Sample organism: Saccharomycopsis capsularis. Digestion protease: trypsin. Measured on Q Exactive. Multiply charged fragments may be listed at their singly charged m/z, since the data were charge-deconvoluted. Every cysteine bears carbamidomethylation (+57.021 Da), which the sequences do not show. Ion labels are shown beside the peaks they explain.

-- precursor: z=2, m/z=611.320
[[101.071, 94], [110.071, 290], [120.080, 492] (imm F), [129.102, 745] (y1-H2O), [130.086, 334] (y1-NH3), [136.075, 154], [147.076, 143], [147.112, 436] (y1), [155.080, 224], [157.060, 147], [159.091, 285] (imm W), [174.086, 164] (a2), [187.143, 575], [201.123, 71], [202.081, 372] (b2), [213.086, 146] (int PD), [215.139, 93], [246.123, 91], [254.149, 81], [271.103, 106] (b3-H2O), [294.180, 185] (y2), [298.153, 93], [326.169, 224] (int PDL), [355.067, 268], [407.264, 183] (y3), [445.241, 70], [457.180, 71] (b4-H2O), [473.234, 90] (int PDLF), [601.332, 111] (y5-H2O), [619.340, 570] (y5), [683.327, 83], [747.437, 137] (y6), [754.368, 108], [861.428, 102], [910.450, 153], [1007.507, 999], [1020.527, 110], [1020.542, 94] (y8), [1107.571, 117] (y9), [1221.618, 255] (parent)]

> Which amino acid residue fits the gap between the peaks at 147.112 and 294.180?
The difference is 147.068, which corresponds to phenylalanine (F), residue mass 147.068.

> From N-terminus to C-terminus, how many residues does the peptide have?
It has 10 residues.

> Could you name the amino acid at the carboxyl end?
K = lysine.

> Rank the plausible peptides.
NSSWKPDLFK 90%

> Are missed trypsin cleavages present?
None present.

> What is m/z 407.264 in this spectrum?
The ion observed at m/z 407.264 is y3. It represents the last 3 residues (LFK), charge 1+.

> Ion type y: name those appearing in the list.
y1, y2, y3, y5, y6, y8 and y9.

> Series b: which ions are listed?
b2.